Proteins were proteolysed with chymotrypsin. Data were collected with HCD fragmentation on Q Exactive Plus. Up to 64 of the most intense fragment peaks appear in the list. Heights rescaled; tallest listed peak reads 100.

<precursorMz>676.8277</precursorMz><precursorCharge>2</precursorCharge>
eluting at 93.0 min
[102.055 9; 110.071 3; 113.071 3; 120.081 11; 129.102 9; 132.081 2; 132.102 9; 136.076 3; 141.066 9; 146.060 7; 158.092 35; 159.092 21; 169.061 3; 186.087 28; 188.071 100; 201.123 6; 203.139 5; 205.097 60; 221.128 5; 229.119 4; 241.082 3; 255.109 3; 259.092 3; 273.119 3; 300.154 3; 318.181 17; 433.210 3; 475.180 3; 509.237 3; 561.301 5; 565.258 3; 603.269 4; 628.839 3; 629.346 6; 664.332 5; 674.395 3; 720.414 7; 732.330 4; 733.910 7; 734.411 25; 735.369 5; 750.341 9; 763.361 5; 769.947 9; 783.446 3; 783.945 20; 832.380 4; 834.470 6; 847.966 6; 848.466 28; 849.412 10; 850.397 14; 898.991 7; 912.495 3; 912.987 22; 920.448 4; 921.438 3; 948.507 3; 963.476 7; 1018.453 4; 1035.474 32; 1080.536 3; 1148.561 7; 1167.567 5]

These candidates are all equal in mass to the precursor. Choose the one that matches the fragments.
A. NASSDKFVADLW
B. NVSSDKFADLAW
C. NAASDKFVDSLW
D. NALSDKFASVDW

A

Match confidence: 99%
Marked peaks: immonium F 120.08, a2 158.09, immonium W 159.09, b2-NH3 169.06, b2 186.09, internal DL-CO 201.12, y1 205.10, internal DL 229.12, b3-H2O 255.11, b3 273.12, internal ADL 300.15, y2 318.18, y3 433.21, b5 475.18, b10-H2O^2 509.24, b6 603.27, b7-H2O 732.33, b7 750.34, b8-NH3 832.38, b8 849.41, b9 920.45, b10-NH3 1018.45, b10 1035.47, y9 1080.54, b11 1148.56, y10 1167.57